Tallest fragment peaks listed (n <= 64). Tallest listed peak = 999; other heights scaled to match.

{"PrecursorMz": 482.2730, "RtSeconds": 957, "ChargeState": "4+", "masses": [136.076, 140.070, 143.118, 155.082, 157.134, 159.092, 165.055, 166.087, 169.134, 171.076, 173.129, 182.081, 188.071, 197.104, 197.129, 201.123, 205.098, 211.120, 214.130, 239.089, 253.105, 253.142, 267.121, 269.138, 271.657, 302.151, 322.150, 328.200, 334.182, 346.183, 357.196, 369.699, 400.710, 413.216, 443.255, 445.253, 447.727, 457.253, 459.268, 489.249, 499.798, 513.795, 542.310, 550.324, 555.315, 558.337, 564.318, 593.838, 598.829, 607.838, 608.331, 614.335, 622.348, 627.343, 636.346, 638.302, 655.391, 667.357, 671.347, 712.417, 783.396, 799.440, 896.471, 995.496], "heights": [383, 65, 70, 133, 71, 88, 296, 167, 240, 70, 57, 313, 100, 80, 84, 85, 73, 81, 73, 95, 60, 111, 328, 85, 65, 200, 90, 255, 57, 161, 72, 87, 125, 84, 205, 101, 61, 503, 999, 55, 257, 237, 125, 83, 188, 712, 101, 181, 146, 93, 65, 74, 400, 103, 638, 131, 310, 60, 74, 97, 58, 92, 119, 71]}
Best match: ARSNQRSLITSGPVGRNL
ID confidence: near certain
PTMs: none
Precursor mass error: +3.8 ppm
Explained intensity: 52%
Cleavages seen: 9 of 17
Protein: Putative Vitamin B12 transporter BtuB (NITMOv2_1830, A0A0K2GBC1)
Residues: 304-321
Measured neutral mass: 1925.063 Da
Order not fixed by the main ion series: A1-R6, G15-L18
Peak assignments: {"459.268": "y4", "558.337": "y5", "636.346": "b12^2", "457.253": "b8^2", "655.391": "y6", "328.200": "y6^2", "169.134": "int. PV-28", "513.795": "b9^2", "555.315": "b10-18^2", "598.829": "b11-18^2", "155.082": "int. GP", "400.710": "b7^2", "896.471": "b8-17", "627.343": "b12-18^2", "564.318": "b10^2", "712.417": "y7", "607.838": "b11^2", "799.440": "y8", "201.123": "int. SL", "197.129": "int. PV", "211.120": "b2-17", "214.130": "int. GR", "357.196": "b6^2", "783.396": "b7-17", "173.129": "int. SL-28"}

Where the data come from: Sampled organism(s): Nitrospira moscoviensis. Sample details: strain: M-1; genome: NZ_CP011801.1; material: cells; medium: NOB mineral salts medium with nitrite; setting: membrane bioreactor, steady state; extract: membrane protein fraction (DDM solubilised). Digest: chymotrypsin. Instrument: Q Exactive.